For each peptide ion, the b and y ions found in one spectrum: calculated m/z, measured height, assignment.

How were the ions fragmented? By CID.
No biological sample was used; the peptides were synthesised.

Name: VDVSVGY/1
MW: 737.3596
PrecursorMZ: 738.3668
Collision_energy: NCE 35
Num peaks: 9
215.103 4 b2
239.103 5 y2
314.171 10 b3
338.171 12 y3
401.203 35 b4
425.203 14 y4
500.271 100 b5
524.271 13 y5
557.293 37 b6

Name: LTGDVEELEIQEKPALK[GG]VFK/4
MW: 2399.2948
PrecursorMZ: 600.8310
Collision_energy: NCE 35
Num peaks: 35
215.139 4 b2
294.181 3 y2
387.187 2 b4
393.250 3 y3
434.591 3 y10^3
458.784 12 y7^2
472.285 19 y11^3
486.256 4 b5
515.300 3 y12^3
522.832 6 y8^2
552.994 12 y13^3
587.353 12 y9^2
615.298 4 b6
635.388 3 y4
639.023 2 y15^3
651.382 26 y10^2
670.025 1 b17^3
672.045 6 y16^3
703.048 1 b18^3
707.924 26 y11^2
710.388 2 y17^3
729.395 100 y18^3
742.878 1 b13^2
744.341 14 b7
748.472 2 y5
752.070 2 b19^3
763.078 48 y19^3
772.446 16 y12^2
828.988 7 y13^2
857.425 6 b8
893.509 6 y14^2
916.561 5 y7
958.030 6 y15^2
986.468 11 b9
1099.552 1 b10

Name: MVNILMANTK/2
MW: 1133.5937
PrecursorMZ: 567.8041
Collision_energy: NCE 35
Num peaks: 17
231.116 26 b2
248.160 13 y2
345.159 30 b3
362.203 39 y3
395.728 4 y7^2
433.241 43 y4
452.750 13 y8^2
458.243 52 b4
502.284 9 y9^2
677.365 100 y6
702.368 26 b6
773.405 22 b7
790.449 30 y7
887.448 13 b8
904.492 91 y8
988.495 13 b9
1003.560 4 y9

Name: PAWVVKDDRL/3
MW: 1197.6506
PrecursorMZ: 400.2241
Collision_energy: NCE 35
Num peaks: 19
169.097 14 b2
259.632 2 y4^2
288.203 14 y2
323.680 18 y5^2
341.208 6 b6^2
355.176 21 b3
373.214 13 y6^2
403.230 11 y3
422.748 17 y7^2
454.245 38 b4
456.235 10 b8^2
515.788 93 y8^2
518.257 67 y4
534.285 2 b9^2
551.306 100 y9^2
553.313 16 b5
646.352 30 y5
745.420 14 y6
844.489 3 y7

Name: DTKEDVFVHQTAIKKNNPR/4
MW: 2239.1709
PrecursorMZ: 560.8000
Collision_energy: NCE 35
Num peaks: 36
272.172 7 y2
314.680 15 y5^2
378.727 7 y6^2
386.215 4 y3
435.269 4 y7^2
436.249 56 y11^3
469.272 22 y12^3
470.788 7 y8^2
474.219 11 b4
500.258 30 y4
518.295 22 y13^3
521.312 33 y9^2
536.259 19 b9^2
538.282 4 b14^3
551.318 89 y14^3
580.981 7 b15^3
585.341 41 y10^2
589.246 33 b5
600.288 11 b10^2
618.995 7 b16^3
628.353 26 y5
632.674 100 y16^3
650.812 4 b11^2
653.871 81 y11^2
657.009 7 b17^3
675.373 63 y17^3
686.331 11 b12^2
688.315 11 b6
689.360 7 b18^3
703.405 22 y12^2
709.055 7 y18^3
742.873 11 b13^2
756.448 7 y6
776.939 11 y13^2
835.383 11 b7
934.452 11 b8

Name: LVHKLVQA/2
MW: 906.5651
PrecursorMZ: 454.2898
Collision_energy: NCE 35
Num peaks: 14
213.160 4 b2
218.114 3 y2
317.182 2 y3
345.737 2 b6^2
348.214 100 y6^2
350.219 9 b3
397.748 7 y7^2
409.766 26 b7^2
430.266 4 y4
478.314 3 b4
558.361 10 y5
591.398 2 b5
690.466 10 b6
695.420 24 y6

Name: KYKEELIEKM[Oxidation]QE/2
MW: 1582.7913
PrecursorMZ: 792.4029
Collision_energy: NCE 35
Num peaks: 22
276.119 11 y2
292.166 11 b2
420.261 11 b3
423.154 22 y3
549.303 6 b4
551.249 44 y4
581.329 6 b9^2
646.824 22 y10^2
654.847 17 b10^2
678.346 33 b5
680.292 56 y5
718.876 67 b11^2
728.355 67 y11^2
904.514 100 b7
906.460 33 y7
1033.556 72 b8
1035.503 22 y8
1161.651 56 b9
1164.545 22 y9
1292.640 11 y10
1308.687 17 b10
1455.704 6 y11

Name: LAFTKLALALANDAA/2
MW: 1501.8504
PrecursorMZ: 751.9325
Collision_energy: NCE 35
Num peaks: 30
276.119 2 y3
373.234 2 b7^2
390.162 8 y4
433.245 3 b4
461.199 38 y5
521.837 2 b10^2
535.814 1 y11^2
557.355 8 b11^2
561.340 9 b5
574.283 58 y6
586.338 2 y12^2
614.377 4 b12^2
645.320 61 y7
659.872 12 y13^2
671.890 31 b13^2
674.424 18 b6
695.390 5 y14^2
707.409 25 b14^2
745.461 10 b7
758.404 4 y8
829.441 9 y9
858.545 87 b8
929.582 90 b9
942.525 10 y10
1042.666 100 b10
1070.620 3 y11
1113.703 34 b11
1171.668 3 y12
1227.746 5 b12
1342.773 1 b13